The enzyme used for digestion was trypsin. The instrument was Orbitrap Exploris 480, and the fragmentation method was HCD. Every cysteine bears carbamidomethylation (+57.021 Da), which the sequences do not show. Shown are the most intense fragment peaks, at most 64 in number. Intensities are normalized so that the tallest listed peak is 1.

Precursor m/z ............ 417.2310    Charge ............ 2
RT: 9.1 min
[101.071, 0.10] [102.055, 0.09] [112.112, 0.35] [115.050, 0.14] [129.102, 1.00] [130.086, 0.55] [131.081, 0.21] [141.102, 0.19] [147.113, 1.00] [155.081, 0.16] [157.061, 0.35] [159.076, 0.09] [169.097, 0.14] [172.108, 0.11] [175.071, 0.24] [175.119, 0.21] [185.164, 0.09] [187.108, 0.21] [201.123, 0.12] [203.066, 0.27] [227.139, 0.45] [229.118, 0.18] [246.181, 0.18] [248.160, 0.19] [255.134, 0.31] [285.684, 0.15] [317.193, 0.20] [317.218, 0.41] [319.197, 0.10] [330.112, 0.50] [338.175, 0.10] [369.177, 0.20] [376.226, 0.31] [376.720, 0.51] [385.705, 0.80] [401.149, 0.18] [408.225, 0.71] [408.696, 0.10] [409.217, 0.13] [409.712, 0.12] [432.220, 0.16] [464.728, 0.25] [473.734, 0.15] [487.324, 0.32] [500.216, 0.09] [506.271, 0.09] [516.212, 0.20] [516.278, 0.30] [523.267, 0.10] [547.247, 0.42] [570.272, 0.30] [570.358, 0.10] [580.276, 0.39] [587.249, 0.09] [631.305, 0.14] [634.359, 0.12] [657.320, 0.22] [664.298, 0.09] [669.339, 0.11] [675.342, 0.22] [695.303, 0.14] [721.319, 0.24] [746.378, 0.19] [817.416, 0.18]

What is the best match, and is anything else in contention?
QAM[Oxidation]AVAVK [high, 99%]

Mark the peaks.
y1 +K 147.113, y2 +V 246.181, y3 +A 317.218, y5 +AV 487.324, y6 +M[Oxidation] 634.359, y1-H2O 129.102, y1-NH3 130.086, y6-CH4SO 570.358, b3-NH3 330.112, b4-NH3 401.149, b5-NH3 500.216, b6-H2O 570.272, b7-H2O 669.339, a1 101.071, a2 172.108, prec-H2O++ 408.225

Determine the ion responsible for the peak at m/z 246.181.
It is y2 at m/z 246.181: the last 2 residues (VK), charge 1+.

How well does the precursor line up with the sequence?
The m/z calculates to 417.2311, so the error is -0.3 ppm.

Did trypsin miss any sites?
No site was missed.